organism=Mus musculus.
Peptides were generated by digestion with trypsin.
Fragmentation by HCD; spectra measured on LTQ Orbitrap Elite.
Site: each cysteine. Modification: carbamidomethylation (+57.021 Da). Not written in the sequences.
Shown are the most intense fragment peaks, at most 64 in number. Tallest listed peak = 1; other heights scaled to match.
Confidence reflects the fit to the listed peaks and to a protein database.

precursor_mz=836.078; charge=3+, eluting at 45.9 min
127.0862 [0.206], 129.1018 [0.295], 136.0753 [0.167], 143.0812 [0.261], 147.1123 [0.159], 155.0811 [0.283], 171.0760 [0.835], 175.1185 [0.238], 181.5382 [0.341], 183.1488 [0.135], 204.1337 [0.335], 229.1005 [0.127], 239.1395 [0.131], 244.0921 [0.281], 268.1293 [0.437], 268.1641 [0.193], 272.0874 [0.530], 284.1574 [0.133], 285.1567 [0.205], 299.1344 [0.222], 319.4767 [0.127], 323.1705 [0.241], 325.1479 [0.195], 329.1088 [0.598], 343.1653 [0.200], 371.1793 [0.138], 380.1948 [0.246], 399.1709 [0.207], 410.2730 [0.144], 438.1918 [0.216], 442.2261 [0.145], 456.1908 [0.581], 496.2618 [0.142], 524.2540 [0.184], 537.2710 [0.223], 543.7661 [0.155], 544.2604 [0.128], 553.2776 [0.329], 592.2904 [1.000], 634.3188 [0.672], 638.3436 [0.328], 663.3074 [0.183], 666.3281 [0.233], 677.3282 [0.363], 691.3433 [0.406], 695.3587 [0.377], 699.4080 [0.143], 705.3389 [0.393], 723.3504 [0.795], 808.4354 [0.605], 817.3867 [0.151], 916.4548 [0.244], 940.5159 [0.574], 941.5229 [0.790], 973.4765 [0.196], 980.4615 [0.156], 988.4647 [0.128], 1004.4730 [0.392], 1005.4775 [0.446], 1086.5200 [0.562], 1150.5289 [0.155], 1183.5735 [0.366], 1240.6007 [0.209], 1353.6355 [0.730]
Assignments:
147.11: y1 +K
204.13: y2 +G
537.27: y5 +P(ox)GY
634.32: y6 +P
691.34: y7 +G
916.45: y9 +PQ
973.48: y10 +G
1086.52: y11 +P(ox)
543.77: y11++
1183.57: y12 +P
592.29: y12++
1240.60: y13 +G
1353.64: y14 +P(ox)
677.33: y14++
1004.47: y21++
343.17: b4
442.23: b5 +V
129.10: y1-H2O
268.13: b3-H2O
325.15: b4-H2O
285.16: NGL internal
380.19: PQGP internal
136.08: imm(Y)
ID: GDIGVGIAGENGLP(ox)GPP(ox)GPQGPP(ox)GYGK
Probability: 75%
Other contenders: something unlisted [25%]
Neutral mass: 2505.212 Da